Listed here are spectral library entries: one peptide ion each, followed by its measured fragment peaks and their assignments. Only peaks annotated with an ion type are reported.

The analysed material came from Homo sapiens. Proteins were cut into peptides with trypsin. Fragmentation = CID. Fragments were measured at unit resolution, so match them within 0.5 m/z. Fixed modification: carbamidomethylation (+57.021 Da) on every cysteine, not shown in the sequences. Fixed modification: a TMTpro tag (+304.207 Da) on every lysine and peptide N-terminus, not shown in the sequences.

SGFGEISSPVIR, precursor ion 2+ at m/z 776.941
  392.3 660 b_1+
  449.4 259 b_2+
  484.4 244 y_4+
  596.4 344 b_3+
  658.5 461 y_6+
  754.5 340 a_5+
  768.1 540 parent-H2O++
  771.5 365 y_7+
  782.5 438 b_5+
  895.6 536 b_6+
  957.6 713 y_9+
  982.5 449 b_7+
  1051.7 649 b_8-H2O+
  1069.7 1000 b_8+
  1161.7 669 y_11+
  1265.8 449 b_10+
  1378.9 357 b_11+
Estimated probability: 0.99

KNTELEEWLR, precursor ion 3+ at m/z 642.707
  369.4 205 b_1++
  474.3 411 y_3+
  475.2 144 y_3+ iso1
  541.6 583 b_4++
  598.2 293 b_5++
  603.4 387 y_4+
  662.8 1000 b_6++
  727.0 820 b_7++
  820.2 632 b_8++
  845.5 159 y_6+
  876.4 332 b_9++
Estimated probability: 0.99

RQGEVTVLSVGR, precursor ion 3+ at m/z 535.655
  388.3 497 b_4++
  415.6 1000 y_8++
  488.4 324 b_6++
  529.8 487 parent-H2O+++
  594.6 396 b_8++
  630.5 332 y_6+
  638.1 485 b_9++
  716.1 517 b_11++
  731.5 301 y_7+
  775.5 298 b_4+
Estimated probability: 0.98

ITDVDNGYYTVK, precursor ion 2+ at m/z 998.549
  418.5 285 b_1+
  451.5 812 y_1+
  550.5 247 y_2+
  634.5 812 b_3+
  651.6 399 y_3+
  733.6 243 b_4+
  814.7 468 y_4+
  848.7 1000 b_5+
  962.8 218 b_6+
  989.9 406 parent-H2O++
  1019.8 191 b_7+
  1034.8 250 y_6+
  1148.9 875 y_7+
  1182.9 517 b_8+
  1263.9 486 y_8+
  1346.0 459 b_9+
  1363.0 583 y_9+
  1447.1 138 b_10+
  1478.1 147 y_10+
  1546.2 411 b_11+
  1579.1 580 y_11+
Estimated probability: 0.99